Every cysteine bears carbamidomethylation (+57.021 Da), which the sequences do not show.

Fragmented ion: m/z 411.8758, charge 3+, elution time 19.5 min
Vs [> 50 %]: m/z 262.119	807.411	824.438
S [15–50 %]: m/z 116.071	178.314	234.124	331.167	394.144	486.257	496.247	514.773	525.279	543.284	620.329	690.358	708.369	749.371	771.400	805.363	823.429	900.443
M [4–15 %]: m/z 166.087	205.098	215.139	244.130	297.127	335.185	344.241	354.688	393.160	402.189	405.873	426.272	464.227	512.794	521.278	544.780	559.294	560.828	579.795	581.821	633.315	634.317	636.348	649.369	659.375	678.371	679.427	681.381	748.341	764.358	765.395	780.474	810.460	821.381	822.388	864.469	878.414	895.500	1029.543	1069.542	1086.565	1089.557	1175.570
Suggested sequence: EIPEEREKGF
Posterior probability: 99%
Modifications: none
Chemical formula: C54H84N14O19
Intensity explained: 35%
From protein: Protocadherin gamma-C3 (PCDHGC3, Q9UN70)
Protein positions: 36-45
Species: Homo sapiens
Stretches of unproven order: none
Fragment assignments:
ion	m/z
y1	166.09
y2-H2O	205.10
a2	215.14
y8 3+	331.17
z3	335.19
parent-H2O 3+	405.87
z4	464.23
c4	486.26
y8 2+	496.25
c8 2+	514.77
c9 2+	543.28
z9 2+	544.78
z5	620.33
y5	636.35
z6	749.37
y6	765.40
c6	771.40
z7	878.41
c7	900.44
y9-H2O	1086.57
z9+H	1089.56

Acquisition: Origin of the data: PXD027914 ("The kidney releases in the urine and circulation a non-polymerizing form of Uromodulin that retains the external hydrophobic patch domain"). Sample organism: Homo sapiens. The sample: method: Orbitrap Fusion Lumos, chymotrypsin digest, EThcD. The digesting enzyme was chymotrypsin. MS2 fragmentation method: EThcD.